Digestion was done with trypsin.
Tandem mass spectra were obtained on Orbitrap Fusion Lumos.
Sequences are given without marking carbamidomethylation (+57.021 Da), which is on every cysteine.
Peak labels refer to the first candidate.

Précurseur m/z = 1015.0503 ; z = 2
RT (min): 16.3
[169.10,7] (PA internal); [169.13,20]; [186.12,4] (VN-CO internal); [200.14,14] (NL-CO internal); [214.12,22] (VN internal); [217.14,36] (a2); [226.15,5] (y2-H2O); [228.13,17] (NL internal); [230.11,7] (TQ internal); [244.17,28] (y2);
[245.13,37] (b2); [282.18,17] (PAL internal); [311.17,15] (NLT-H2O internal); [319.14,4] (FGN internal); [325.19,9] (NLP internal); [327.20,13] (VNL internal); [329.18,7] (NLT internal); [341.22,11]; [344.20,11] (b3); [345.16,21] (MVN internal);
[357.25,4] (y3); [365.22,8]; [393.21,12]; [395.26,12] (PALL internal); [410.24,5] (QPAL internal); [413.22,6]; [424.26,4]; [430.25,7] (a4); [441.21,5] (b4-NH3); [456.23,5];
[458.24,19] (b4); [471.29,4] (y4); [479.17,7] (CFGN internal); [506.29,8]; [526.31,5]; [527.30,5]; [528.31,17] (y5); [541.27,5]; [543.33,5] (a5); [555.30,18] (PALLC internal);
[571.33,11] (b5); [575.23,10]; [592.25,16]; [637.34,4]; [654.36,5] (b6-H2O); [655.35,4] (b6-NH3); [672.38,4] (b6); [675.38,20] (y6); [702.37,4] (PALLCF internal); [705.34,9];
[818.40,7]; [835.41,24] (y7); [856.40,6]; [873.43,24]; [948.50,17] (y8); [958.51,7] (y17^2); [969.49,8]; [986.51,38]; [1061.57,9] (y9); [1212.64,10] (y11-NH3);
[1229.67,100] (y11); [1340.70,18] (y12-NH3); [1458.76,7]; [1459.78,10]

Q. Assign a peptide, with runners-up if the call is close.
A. LMVNLTQPALLCFGNLPK
Reliability: high, 99%

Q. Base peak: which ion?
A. The peak at m/z 1229.67 is the ion y11, which here means the last 11 residues (PALLCFGNLPK), charge 1+.

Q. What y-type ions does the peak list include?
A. y2, y3, y4, y5, y6, y7, y8, y9, y11 and y17.

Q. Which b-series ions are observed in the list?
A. b2, b3, b4, b5 and b6.

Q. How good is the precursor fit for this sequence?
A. The calculated value is m/z 1015.0523, and the resulting error is -2.0 ppm.